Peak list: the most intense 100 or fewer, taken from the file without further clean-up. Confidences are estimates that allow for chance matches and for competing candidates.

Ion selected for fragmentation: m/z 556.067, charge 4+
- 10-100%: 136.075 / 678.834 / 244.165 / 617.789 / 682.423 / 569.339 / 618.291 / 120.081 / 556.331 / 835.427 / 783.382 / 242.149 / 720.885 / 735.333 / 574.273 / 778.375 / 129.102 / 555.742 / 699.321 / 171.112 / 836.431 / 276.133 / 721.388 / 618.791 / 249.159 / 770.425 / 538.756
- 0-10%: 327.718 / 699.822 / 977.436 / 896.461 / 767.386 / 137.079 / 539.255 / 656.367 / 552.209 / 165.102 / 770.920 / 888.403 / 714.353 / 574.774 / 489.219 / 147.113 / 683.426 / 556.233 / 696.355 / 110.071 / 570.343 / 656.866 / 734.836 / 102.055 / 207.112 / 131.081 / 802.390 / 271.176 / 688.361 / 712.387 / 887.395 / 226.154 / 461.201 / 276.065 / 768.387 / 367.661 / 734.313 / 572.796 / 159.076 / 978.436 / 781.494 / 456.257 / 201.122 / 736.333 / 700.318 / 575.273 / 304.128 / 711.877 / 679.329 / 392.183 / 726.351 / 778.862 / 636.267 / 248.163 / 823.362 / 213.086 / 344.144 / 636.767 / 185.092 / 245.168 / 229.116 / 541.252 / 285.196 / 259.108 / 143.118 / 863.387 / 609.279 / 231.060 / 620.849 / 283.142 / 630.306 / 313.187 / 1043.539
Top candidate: ALRDIIVEANTEEKPAKVPK, highly likely
Modified residues: none
Formula: C98H169N27O31
Calculated mass: 2220.2478 Da
Share of listed intensity explained: 22%
Bond coverage: 8 of 19
Order taken from the database: A1-D4, N10-V18
Explained peaks: 102.06 is immonium E; 129.10 is y1-H2O; 147.11 is y1; 226.15 is y2-H2O; 244.17 is y2; 245.17 is y2 iso1; 456.26 is b4; 569.34 is b5; 570.34 is b5 iso1; 620.85 is y11²⁺; 656.37 is y12²⁺; 656.87 is y12²⁺ iso1; 682.42 is b6; 683.43 is b6 iso1; 711.88 is y13-H2O²⁺; 720.89 is y13²⁺; 721.39 is y13²⁺ iso1; 770.43 is y14²⁺; 770.92 is y14²⁺ iso1; 781.49 is b7
Probably co-isolated: YLDC[+57.0215]LSAYSAVNQGHC[+57.0215]HPK, charge 4, m/z 555.75; its peaks: 392.18 is b3; 541.25 is y4; 552.21 is b4; 735.33 is y6; 823.36 is b7; 977.44 is y8

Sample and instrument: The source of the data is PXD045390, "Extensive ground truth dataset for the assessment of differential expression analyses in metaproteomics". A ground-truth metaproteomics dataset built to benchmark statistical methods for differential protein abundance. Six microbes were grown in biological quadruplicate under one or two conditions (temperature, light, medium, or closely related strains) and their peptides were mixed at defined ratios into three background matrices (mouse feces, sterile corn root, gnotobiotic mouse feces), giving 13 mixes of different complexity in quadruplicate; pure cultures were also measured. Proteins were digested with trypsin. Instrument: Orbitrap Exploris 480, HCD.